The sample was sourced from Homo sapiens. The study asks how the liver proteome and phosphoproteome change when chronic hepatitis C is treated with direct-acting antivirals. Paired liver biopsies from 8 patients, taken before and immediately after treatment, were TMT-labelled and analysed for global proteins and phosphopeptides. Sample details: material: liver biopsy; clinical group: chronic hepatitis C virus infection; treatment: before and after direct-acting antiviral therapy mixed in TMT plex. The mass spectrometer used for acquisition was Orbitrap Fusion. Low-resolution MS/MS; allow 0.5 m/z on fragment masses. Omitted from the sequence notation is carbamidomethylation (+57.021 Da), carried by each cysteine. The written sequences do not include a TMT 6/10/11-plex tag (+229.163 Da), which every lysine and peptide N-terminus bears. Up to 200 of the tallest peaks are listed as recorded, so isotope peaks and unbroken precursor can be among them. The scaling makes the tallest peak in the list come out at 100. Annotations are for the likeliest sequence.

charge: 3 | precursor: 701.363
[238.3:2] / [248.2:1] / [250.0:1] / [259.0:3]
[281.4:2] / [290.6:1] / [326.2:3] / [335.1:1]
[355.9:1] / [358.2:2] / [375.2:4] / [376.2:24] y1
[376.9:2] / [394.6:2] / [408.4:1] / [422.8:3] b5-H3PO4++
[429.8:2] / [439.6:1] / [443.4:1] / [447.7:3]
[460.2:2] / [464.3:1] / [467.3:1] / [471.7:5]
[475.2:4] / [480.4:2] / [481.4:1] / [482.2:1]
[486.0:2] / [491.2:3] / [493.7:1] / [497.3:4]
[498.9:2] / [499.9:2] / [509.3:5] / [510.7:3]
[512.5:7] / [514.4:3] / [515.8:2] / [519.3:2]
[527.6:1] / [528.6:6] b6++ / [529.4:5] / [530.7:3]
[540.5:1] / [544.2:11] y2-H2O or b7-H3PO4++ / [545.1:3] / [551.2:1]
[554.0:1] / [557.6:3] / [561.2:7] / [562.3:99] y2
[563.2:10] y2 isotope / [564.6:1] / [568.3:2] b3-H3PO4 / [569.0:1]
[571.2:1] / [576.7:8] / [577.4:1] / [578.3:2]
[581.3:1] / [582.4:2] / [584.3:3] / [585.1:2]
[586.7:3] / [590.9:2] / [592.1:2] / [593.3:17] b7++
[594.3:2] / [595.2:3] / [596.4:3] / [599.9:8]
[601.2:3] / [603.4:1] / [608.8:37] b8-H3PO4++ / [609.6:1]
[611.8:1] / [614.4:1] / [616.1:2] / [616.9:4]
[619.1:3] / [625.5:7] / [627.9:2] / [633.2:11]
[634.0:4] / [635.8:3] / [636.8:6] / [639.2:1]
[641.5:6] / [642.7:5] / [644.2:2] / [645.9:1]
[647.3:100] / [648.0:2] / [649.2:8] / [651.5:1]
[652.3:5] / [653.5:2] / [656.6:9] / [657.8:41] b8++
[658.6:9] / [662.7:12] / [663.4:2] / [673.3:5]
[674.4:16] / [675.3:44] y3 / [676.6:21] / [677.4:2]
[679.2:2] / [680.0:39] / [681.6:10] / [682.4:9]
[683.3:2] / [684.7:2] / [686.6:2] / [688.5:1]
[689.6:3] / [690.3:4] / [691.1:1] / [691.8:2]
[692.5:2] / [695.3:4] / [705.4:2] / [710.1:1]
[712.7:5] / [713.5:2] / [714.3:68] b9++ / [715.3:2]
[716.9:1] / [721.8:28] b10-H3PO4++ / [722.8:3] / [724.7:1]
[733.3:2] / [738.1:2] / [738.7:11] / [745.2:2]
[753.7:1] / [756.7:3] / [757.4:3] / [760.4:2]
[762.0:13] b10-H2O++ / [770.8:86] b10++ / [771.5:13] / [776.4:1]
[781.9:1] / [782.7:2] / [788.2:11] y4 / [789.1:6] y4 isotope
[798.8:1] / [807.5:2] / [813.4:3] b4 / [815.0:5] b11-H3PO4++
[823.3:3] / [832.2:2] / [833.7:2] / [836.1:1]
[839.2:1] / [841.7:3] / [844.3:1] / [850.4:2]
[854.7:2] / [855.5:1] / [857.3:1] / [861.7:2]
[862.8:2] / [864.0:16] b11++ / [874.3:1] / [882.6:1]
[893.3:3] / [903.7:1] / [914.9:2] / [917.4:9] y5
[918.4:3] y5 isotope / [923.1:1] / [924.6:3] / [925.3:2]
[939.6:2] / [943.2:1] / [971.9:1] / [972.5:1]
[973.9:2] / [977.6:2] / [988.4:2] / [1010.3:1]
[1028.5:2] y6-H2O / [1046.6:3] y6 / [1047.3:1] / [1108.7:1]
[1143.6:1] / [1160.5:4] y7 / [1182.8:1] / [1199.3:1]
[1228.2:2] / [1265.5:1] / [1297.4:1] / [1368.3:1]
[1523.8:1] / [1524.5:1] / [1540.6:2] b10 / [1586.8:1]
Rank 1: RLS(+79.97)M(+15.99)ENEELLWK
P(correct): 99%
Other possibilities: -
Mods: phosphorylation on S3 and oxidation on M4
Elemental formula: C84[13C]8H151N20[15N]2O29PS
Cleavages seen: 8 of 11
Taxon: Homo sapiens
Measured neutral mass: 2101.067 Da